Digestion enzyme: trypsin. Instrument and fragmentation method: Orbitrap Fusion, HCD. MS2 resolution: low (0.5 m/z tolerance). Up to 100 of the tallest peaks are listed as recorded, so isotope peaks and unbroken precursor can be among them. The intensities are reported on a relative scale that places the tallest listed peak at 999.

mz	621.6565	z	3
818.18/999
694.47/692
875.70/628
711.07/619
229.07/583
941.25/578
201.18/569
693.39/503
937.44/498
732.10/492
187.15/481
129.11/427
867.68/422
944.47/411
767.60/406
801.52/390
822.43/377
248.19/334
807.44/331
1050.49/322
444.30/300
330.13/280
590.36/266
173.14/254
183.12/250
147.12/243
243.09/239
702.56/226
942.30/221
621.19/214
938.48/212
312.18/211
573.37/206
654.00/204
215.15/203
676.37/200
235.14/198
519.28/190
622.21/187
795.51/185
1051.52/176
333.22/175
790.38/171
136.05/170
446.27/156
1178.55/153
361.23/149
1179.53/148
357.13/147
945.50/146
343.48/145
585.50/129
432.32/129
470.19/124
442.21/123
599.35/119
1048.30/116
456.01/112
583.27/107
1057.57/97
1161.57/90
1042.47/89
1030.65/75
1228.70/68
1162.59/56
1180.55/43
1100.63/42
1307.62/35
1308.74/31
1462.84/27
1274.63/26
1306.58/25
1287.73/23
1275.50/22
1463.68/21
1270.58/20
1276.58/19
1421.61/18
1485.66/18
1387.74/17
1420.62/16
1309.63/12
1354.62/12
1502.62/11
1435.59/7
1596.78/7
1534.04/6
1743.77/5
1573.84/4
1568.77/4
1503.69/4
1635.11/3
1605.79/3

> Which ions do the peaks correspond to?
129.11 y1-H2O, 147.12 y1, 201.18 a2, 229.07 b2, 248.19 y2, 312.18 b3-H2O, 330.13 b3, 343.48 b6²⁺, 361.23 y3, 432.32 y4, 519.28 y5, 573.37 y6-NH3, 590.36 y6, 654.00 y12²⁺, 676.37 y7-NH3, 693.39 y7, 711.07 y13²⁺, 767.60 y14²⁺, 795.51 b7-H2O, 818.18 y15²⁺, 822.43 y8, 875.70 y16²⁺, 937.44 y9, 938.48 y9 iso1, 1050.49 y10, 1051.52 y10 iso1, 1161.57 y11-NH3, 1162.59 y11-NH3 iso1, 1178.55 y11, 1306.58 y12

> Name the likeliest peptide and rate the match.
LDTINKQLDECASAITK
Match probability: 99%
Other possibilities: n/a

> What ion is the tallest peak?
Ion: y15²⁺. m/z: 818.18. Corresponds to the last 15 residues (TINKQLDECASAITK), charge 2+.